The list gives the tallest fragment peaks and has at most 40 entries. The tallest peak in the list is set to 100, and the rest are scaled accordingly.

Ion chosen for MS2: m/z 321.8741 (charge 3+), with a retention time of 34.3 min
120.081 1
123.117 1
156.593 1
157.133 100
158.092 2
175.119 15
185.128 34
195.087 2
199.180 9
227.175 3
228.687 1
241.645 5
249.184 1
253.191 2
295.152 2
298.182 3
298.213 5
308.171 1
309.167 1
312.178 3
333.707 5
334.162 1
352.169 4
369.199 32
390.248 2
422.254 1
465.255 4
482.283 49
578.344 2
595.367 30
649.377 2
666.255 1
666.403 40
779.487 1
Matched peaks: {"157.133": "a(2)", "482.283": "y(4)", "666.403": "y(6)", "185.128": "b(2)", "369.199": "y(3)", "595.367": "y(5)", "175.119": "y(1)", "199.180": "internal II-CO", "298.213": "b(3)", "241.645": "y(4)++", "333.707": "y(6)++", "352.169": "y(3)-NH3", "465.255": "y(4)-NH3", "227.175": "internal II", "312.178": "y(2)", "195.087": "internal GH", "295.152": "y(2)-NH3", "390.248": "y(7)++", "158.092": "y(1)-NH3", "649.377": "y(6)-NH3", "578.344": "y(5)-NH3", "779.487": "y(7)", "156.593": "y(2)++", "308.171": "internal LGH"}
Candidates:
1. AIIAILGHR [high, 99%]
Modifications: none
Monoisotopic mass: 962.6025 Da
Precursor error: -2.1 ppm
Share of listed intensity explained: 96%
Bonds covered: 7 of 8
Residues the ladder does not order: A1-I2

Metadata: The sample was digested using trypsin. Mass spectrometer: Q Exactive HF. Fragmentation method: HCD.